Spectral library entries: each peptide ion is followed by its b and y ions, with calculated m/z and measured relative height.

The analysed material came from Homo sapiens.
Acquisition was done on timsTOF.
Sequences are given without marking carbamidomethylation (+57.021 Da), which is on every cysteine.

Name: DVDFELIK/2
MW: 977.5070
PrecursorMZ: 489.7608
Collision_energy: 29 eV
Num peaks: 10
215.103 10 b2
260.197 6 y2
330.130 15 b3
373.281 14 y3
477.198 18 b4
502.324 15 y4
606.241 5 b5
649.392 17 y5
764.419 100 y6
863.487 5 y7

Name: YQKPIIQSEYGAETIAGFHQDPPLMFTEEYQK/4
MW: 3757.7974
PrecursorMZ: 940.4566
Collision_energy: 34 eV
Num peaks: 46
292.129 28 b2
420.224 19 b3
436.255 42 b7++
472.722 67 y7++
479.771 59 b8++
538.242 51 y8++
544.293 72 b9++
567.277 13 y4
625.824 93 b10++
630.361 24 b5
654.335 31 b11++
689.854 100 b12++
691.837 69 y11++
696.320 23 y5
743.445 39 b6
754.375 75 b13++
797.368 39 y6
804.899 33 b14++
861.441 36 b15++
871.504 18 b7
896.959 90 b16++
925.470 33 b17++
944.436 46 y7
955.443 21 y15++
958.536 31 b8
983.954 44 y16++
999.004 22 b18++
1019.472 19 y17++
1075.476 26 y8
1076.014 31 y18++
1087.578 27 b9
1126.538 10 y19++
1188.561 18 y9
1189.077 46 b21++
1191.060 34 y20++
1226.578 48 y21++
1237.603 14 b22++
1255.089 38 y22++
1285.613 28 y10
1307.663 11 b11
1336.620 13 y23++
1342.671 31 b24++
1382.666 23 y11
1401.142 31 y24++
1444.658 23 y25++
1507.743 19 b13

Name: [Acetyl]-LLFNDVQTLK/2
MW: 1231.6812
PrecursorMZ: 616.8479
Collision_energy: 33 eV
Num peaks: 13
269.186 100 b2
361.245 29 y3
416.254 67 b3
489.303 43 y4
588.372 39 y5
645.324 33 b5
703.398 40 y6
744.393 20 b6
817.441 62 y7
872.451 19 b7
964.510 28 y8
973.499 40 b8
1077.594 35 y9

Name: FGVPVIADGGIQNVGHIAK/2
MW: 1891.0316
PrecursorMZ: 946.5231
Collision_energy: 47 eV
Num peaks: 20
304.166 24 b3
331.234 51 y3
468.293 38 y4
500.287 41 b5
525.314 49 y5
613.371 46 b6
624.383 57 y6
684.408 53 b7
738.426 48 y7
799.435 100 b8
856.456 38 b9
866.484 49 y8
979.568 58 y9
1026.562 21 b11
1036.590 23 y10
1093.611 37 y11
1208.638 48 y12
1279.675 64 y13
1367.732 23 b14
1392.759 39 y14

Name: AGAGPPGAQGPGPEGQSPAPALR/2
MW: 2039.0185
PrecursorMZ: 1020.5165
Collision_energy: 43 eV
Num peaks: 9
456.293 79 y4
579.289 100 b8
624.383 96 y6
707.347 57 b9
711.415 99 y7
1144.538 61 b14
1276.664 42 y13
1329.618 81 b16
1333.686 41 y14

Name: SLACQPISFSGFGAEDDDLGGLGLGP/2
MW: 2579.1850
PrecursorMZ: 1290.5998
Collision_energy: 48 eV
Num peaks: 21
343.198 38 y4
432.191 56 b4
456.282 44 y5
513.303 36 y6
560.250 100 b5
570.325 78 y7
683.409 42 y8
770.387 32 b7
857.419 33 b8
913.463 22 y10
1004.487 24 b9
1028.490 32 y11
1091.519 44 b10
1148.541 40 b11
1228.569 39 y13
1285.591 24 y14
1295.609 40 b12
1423.667 32 b14
1489.681 53 y16
1576.713 18 y17
1667.737 27 b16

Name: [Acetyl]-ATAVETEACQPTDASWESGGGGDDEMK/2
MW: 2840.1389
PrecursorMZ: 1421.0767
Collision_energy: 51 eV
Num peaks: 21
286.140 51 b3
385.208 50 b4
514.251 100 b5
522.223 70 y4
615.298 61 b6
637.250 42 y5
694.271 59 y6
744.341 58 b7
751.293 49 y7
808.314 53 y8
815.378 76 b8
865.336 48 y9
952.368 73 y10
975.409 97 b9
1081.410 29 y11
1103.467 46 b10
1200.520 26 b11
1267.490 61 y12
1354.522 53 y13
1425.559 26 y14
1540.586 69 y15